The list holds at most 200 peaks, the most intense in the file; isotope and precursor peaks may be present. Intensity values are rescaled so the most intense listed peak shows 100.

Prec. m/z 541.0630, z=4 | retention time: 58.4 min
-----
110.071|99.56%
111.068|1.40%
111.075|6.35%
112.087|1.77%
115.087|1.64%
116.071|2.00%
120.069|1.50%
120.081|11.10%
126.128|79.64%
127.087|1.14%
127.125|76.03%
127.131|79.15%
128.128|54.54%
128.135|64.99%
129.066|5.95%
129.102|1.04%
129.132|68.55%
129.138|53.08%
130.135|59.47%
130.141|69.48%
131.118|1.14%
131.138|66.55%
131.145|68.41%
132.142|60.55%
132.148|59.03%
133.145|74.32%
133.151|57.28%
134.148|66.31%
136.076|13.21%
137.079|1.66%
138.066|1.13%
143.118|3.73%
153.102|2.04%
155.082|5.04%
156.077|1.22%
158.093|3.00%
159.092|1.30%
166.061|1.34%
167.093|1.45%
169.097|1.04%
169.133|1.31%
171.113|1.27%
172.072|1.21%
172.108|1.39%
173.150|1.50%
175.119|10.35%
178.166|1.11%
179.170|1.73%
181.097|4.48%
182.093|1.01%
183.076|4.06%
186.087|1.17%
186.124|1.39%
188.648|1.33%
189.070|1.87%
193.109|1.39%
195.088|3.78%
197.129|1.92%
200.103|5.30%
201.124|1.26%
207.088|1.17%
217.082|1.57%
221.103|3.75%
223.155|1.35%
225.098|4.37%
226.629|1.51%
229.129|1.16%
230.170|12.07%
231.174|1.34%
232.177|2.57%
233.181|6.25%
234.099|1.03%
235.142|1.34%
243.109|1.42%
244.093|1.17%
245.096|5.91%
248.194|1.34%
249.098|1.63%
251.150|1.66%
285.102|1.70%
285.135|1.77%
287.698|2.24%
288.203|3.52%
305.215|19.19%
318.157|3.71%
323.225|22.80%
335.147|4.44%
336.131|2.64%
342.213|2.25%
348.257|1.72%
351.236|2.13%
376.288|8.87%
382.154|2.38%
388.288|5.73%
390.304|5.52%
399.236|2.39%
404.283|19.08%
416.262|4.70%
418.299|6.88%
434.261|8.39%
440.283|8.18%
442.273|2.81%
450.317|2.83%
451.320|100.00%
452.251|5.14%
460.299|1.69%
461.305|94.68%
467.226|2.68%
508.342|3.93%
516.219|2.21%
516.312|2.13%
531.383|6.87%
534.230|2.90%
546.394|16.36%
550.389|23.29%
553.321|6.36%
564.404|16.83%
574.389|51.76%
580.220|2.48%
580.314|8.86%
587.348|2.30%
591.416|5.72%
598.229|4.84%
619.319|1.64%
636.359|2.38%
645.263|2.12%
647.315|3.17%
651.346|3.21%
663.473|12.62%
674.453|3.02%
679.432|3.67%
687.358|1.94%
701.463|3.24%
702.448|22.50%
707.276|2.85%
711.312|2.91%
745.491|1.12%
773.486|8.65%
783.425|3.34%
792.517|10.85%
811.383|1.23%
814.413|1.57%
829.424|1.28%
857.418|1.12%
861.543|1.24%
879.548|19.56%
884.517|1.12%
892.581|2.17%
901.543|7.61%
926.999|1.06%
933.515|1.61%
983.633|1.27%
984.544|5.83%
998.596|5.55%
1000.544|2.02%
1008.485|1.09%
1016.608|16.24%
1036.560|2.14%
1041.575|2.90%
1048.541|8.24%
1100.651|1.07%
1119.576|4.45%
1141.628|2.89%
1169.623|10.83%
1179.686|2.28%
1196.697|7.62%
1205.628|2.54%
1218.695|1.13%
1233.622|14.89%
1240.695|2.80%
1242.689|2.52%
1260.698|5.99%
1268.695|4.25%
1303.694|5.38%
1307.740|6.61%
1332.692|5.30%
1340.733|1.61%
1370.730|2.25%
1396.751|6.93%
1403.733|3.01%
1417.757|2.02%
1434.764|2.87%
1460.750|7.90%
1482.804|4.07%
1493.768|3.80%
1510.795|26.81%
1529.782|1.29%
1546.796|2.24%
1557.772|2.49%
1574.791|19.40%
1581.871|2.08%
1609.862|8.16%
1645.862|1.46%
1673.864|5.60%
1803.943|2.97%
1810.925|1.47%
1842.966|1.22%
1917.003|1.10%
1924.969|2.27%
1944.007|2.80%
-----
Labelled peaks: 451.320: y1, 110.071: immonium H, 461.305: b2, 126.128: reporter ion, 127.131: reporter ion, 127.125: reporter ion, 133.145: reporter ion, 130.141: reporter ion, 129.132: reporter ion, 131.145: reporter ion, 131.138: reporter ion, 134.148: reporter ion, 128.135: reporter ion, 132.142: reporter ion, 130.135: reporter ion, 132.148: reporter ion, 133.151: reporter ion, 128.128: reporter ion, 129.138: reporter ion, 574.389: b3, 550.389: y2, 702.448: b4, 879.548: y5, 305.215: intact tag, 404.283: b1, 546.394: a3, 1016.608: y6, 663.473: y3, 792.517: y4, 376.288: a1, 773.486: b5, 1196.697: y8-CH4SO, 901.543: b6, 111.075: immonium H M+1, 1260.698: y8, 245.096: int. PM(+15.99), 998.596: b7, 200.103: int. QA, 598.229: int. PM(+15.99)HSE, 225.098: int. HS, 143.118: int. GL-CO, 674.453: a4, 711.312: int. PM(+15.99)HSEL, 1434.764: b11-CH4SO, 467.226: int. HSEL, 1242.689: y8-H2O, 382.154: int. PM(+15.99)H, 285.102: int. M(+15.99)H, 217.082: int. SE, 172.108: int. QA-CO, 171.113: int. GL, 861.543: y5-H2O, 207.088: int. HS-H2O, 1218.695: b9-CH4SO, 745.491: a5, 884.517: b6-NH3
Putative peptide: (+304.21)-VGLQAQPM(+15.99)HSELVK(+304.21)
Confidence: near certain, 99%
Runners-up: none found
Chemical formula: C83[13C]14H163N21[15N]4O27S
Theoretical neutral mass: 2160.2222 Da
Error: +0.3 ppm
Share of listed intensity explained: 75%
Backbone bonds with an ion: 13 of 13
Precursor neutral mass: 2160.223 Da

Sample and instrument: Organism(s): Rattus norvegicus. Recorded for this sample: material: hippocampus; time: young adult (8 weeks old at start); tmt mix: ethanol gavage and water gavage rats; fraction: 5. The proteins had been digested by trypsin. Note that the instrument was Q Exactive HF.